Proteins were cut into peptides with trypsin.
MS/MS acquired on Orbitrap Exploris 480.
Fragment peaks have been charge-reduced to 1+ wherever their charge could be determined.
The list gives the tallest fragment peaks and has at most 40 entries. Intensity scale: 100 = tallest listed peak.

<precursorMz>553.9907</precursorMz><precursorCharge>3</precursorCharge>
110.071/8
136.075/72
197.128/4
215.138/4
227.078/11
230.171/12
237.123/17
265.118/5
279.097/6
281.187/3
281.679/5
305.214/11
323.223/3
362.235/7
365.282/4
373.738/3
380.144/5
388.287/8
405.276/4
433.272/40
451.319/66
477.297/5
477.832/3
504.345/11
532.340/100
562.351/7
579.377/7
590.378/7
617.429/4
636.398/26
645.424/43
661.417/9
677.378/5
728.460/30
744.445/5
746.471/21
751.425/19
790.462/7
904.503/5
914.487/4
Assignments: 451.319 -> y1 +K(tmtpro), 579.377 -> y2 +Q, 636.398 -> y3 +G, 751.425 -> y4 +D, 914.487 -> y5 +Y, 362.235 -> b1 +(tmtpro)-G, 433.272 -> b2 +A, 532.340 -> b3 +V, 645.424 -> b4 +I, 746.471 -> b5 +T, 562.351 -> y2-NH3, 281.679 -> y2-NH3++, 728.460 -> b5-H2O, 405.276 -> a2, 504.345 -> a3, 617.429 -> a4, 197.128 -> internal IT-H2O, 215.138 -> internal IT, 237.123 -> internal TY-CO, 265.118 -> internal TY, 279.097 -> internal YD, 380.144 -> internal TYD, 136.075 -> imm. Y, 305.214 -> whole tag
Likeliest peptide: (tmtpro)-GAVITYDGQK(tmtpro)
Confidence in the match: near certain
PTMs: a TMTpro tag on the N-terminus and a TMTpro tag on K10
Elemental formula: C62[13C]14H124N14[15N]4O22
Precursor mass error: +0.8 ppm
Explained intensity: 84%
Bonds covered: 9 of 9
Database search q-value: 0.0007
Stretches of unproven order: none